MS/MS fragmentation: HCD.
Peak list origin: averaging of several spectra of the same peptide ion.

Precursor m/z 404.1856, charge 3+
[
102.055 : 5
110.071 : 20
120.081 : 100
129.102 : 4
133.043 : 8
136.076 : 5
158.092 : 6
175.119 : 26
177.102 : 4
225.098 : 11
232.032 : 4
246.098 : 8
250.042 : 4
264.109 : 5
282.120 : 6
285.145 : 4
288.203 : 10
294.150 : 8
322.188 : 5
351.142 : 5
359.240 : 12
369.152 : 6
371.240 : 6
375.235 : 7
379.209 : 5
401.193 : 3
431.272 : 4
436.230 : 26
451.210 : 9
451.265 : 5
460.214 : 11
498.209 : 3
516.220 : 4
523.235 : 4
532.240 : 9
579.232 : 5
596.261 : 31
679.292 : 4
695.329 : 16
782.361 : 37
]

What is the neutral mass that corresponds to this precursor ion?
With 1.00728 as the proton mass, (m/z − 1.00728) × 3 = 1209.535 Da.

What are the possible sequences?
#1 FGSHSVC(cam)GGFR [99%]

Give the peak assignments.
{"F immonium": 120.081, "y7": 782.361, "y5": 596.261, "y4": 436.230, "y1": 175.119, "H immonium": 110.071, "y6": 695.329, "internal SH": 225.098, "y8^2": 460.214, "y8-H2O^2": 451.210, "y10^2": 532.240, "C(cam) immonium": 133.043, "internal GSH": 282.120, "y1-NH3": 158.092, "internal GSHS": 369.152, "y3": 379.209, "internal GSH-H2O": 264.109, "y2": 322.188, "y5-NH3": 579.232, "b5": 516.220, "y10-H2O^2": 523.235, "a2": 177.102, "b5-H2O": 498.209}

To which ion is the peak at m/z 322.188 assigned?
Peak m/z 322.188 -> y2: the last 2 residues (FR), charge 1+.

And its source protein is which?
Keratin, type II cuticular Hb3 (KRT83, P78385), residues 50 to 60; it is shared, with other genes numbering 2.